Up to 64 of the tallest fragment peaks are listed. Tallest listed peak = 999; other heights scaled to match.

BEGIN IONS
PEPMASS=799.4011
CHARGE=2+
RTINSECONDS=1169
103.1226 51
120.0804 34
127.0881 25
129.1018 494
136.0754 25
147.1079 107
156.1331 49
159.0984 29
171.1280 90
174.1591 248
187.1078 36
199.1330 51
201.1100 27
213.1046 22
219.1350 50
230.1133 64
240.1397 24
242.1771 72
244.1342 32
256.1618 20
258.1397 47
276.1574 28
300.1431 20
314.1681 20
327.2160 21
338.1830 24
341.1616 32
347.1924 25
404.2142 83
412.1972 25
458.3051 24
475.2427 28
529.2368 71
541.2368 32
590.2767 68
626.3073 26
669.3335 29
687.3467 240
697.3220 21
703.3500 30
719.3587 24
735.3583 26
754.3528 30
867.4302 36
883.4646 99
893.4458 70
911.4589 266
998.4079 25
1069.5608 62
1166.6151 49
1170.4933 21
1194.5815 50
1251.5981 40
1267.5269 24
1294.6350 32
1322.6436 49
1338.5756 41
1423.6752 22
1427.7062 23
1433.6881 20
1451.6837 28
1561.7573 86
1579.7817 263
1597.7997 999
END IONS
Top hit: QERDPATLPWGAEK
Conf.: 99%
Could also be: none
Modified residues: none | Chemical formula: C70H108N20O23 | Precursor error: -1.2 ppm | Intensity explained: 61% | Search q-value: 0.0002 | Measured neutral mass: 1596.788 Da | Specificity: one end was not made by the enzyme | Stretches of unproven order: E2-D4, P5-A6, T7-L8, P9-W10
Annotated peaks:
1597.80,precursor
129.10,y1-H2O
911.46,b8
687.35,y6
883.46,y8-H2O
404.21,y4
529.24,b4
893.45,b8-H2O
230.11,a2
1069.56,y10
1194.58,b10
1322.64,b12
258.14,y2-H2O
1251.60,b11
541.24,internal PWGAE
341.16,internal PWG
669.33,y6-H2O
1451.68,b13
276.16,y2
735.36,y13++
626.31,b11++
412.20,internal PWGA
347.19,y3
697.32,b6
1433.69,b13-H2O

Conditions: Proteolytic enzyme: trypsin.